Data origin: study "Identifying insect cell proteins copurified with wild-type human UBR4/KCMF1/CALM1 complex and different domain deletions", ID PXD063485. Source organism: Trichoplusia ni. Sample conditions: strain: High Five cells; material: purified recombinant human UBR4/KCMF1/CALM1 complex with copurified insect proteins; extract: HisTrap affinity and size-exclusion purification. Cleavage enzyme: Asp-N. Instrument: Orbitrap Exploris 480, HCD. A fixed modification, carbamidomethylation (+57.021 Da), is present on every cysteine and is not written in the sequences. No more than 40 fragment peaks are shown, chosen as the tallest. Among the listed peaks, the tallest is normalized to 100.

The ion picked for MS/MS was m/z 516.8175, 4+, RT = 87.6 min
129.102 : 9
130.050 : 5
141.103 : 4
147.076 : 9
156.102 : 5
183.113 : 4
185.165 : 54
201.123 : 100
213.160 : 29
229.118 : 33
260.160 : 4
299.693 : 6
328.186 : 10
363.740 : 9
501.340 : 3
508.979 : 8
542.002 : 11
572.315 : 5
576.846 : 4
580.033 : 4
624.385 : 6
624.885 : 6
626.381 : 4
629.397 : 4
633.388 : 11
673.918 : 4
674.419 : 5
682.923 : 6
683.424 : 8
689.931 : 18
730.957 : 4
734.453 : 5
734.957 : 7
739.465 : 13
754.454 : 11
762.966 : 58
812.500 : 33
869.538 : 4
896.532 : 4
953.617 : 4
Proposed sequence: DIVLVGGSTRIPKVQKLLQ
Confidence: 50%
Alternatives: DLVLVGGSTRIPKVQKLLQ (prob. 50%)
Mass alone cannot separate the I and L versions.
Fragment annotation, taking the likeliest candidate: {"147.076": "y1", "260.160": "y2", "501.340": "y4", "629.397": "y5", "953.617": "y8", "734.453": "y13 2+", "762.966": "y14 2+", "508.979": "y14 3+", "812.500": "y15 2+", "542.002": "y15 3+", "229.118": "b2", "328.186": "b3", "130.050": "y1-NH3", "754.454": "y14-NH3 2+", "201.123": "a2", "185.165": "IV-CO internal", "213.160": "IV internal", "734.957": "y13 2+ 13C"}